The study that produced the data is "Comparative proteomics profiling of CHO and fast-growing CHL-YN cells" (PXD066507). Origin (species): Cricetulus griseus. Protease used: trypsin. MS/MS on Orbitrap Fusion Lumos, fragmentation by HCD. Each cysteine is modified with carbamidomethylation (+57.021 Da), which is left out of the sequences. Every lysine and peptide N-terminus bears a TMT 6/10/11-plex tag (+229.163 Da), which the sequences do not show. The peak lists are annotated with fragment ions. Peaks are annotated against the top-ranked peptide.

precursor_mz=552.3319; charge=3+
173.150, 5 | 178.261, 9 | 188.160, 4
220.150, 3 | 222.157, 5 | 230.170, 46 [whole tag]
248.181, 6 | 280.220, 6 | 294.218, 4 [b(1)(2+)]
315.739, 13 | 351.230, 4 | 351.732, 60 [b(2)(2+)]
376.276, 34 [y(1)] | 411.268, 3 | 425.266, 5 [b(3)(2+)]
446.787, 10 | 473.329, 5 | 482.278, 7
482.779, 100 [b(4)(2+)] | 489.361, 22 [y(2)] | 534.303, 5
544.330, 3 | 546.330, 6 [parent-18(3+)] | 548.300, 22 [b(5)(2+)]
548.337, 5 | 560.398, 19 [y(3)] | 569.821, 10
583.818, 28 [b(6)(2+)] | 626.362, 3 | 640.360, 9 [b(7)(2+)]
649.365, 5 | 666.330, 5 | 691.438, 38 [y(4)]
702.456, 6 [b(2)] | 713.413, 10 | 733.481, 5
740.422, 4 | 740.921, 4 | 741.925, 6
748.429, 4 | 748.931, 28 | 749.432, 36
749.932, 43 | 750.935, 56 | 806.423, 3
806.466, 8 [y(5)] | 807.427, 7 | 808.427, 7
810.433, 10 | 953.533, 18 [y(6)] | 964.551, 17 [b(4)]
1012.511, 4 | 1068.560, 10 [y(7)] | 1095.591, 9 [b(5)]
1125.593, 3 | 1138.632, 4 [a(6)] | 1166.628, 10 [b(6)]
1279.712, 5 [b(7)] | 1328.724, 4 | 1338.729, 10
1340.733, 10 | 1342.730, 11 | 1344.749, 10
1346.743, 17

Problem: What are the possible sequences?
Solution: {"KDFDMALK": 0.99}

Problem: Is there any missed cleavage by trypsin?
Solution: missed=1; after K1.